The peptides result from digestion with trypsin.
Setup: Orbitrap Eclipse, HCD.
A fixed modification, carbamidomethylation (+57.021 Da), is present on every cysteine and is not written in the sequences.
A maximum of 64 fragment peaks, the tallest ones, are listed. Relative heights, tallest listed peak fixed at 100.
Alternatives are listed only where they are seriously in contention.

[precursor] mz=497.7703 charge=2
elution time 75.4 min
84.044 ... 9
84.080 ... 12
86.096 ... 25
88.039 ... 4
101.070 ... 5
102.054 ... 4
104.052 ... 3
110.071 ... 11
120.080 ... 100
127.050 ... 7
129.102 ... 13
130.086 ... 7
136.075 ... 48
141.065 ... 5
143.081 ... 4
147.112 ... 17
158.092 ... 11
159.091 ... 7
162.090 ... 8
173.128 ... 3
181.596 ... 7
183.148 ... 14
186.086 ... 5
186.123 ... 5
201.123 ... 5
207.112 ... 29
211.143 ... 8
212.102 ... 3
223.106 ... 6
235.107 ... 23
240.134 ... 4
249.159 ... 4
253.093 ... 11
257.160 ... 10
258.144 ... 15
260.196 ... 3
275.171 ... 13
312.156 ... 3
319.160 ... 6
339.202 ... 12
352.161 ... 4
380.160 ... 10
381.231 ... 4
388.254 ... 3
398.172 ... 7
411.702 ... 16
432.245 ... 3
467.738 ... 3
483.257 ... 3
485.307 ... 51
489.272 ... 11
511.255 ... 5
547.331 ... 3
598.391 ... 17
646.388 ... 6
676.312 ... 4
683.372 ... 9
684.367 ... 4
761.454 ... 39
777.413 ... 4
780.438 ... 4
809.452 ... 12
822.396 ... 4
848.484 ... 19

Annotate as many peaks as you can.
y1 (147.112), y2 (260.196), y5 (646.388), y6 (809.452), b2 (186.086), y1-H2O (129.102), y1-NH3 (130.086), a2 (158.092), Imm-K-NH3 (84.080), Imm-L/I (86.096), Imm-Y (136.075), Imm-W (159.091)

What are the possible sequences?
* NAYVWTLK [99%]
Apparently also in the isolation window: FSYLPIQK, 2+, precursor 498.28. Ions: b2 (235.107), y2 (275.171), y3 (388.254), b3 (398.172), y4 (485.307), b4 (511.255), y5 (598.391), y6 (761.454), y7 (848.484)